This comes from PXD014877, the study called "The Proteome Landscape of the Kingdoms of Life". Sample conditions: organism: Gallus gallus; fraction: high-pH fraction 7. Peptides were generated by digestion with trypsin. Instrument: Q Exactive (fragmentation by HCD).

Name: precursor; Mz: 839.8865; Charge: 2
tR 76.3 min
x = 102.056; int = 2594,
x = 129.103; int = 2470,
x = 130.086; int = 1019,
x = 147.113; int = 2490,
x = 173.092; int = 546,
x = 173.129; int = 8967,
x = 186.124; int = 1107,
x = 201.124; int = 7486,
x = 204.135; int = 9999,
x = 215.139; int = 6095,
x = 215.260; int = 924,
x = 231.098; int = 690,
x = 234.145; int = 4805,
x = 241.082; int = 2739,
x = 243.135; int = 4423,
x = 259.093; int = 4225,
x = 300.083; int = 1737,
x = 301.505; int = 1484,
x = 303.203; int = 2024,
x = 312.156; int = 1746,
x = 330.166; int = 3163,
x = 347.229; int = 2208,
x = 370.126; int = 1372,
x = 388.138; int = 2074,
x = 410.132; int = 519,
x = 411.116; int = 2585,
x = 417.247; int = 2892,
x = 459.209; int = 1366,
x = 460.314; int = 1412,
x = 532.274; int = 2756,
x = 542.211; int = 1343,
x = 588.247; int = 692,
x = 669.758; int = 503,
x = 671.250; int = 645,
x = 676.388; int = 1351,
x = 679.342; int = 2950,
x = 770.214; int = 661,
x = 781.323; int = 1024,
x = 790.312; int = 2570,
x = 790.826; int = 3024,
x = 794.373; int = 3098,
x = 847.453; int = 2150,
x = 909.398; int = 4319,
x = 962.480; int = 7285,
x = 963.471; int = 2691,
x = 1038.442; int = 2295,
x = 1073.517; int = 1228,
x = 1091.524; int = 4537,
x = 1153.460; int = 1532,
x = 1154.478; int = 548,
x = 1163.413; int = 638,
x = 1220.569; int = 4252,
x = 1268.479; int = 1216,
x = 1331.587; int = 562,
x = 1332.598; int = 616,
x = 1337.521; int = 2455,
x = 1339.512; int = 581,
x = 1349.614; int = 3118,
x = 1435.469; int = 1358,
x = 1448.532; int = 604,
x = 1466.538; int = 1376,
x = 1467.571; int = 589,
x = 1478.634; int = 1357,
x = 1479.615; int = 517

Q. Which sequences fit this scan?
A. SLEEEEDGNSELLSK (near certain, 99%)

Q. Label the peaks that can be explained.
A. 102.056 E immonium | 129.103 y1-H2O | 130.086 y1-NH3 | 147.113 y1 | 173.129 a2 | 201.124 b2 | 215.139 int(LE-CO) | 231.098 int(EE-CO) | 234.145 y2 | 241.082 int(EE-H2O) | 243.135 int(LE) | 259.093 int(EE) | 312.156 b3-H2O | 330.166 b3 | 347.229 y3 | 370.126 int(EEE-H2O) | 388.138 int(EEE) | 459.209 b4 | 460.314 y4 | 588.247 b5 | 676.388 y6 | 847.453 y8 | 962.480 y9 | 1073.517 y10-H2O | 1091.524 y10 | 1220.569 y11 | 1331.587 y12-H2O | 1332.598 y12-H2O M+1 | 1349.614 y12

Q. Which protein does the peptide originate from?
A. tRNA-dihydrouridine(16/17) synthase [NAD(P)(+)]-like (DUS1L, A0A8V1AID9, Gallus gallus), residues 370 to 384.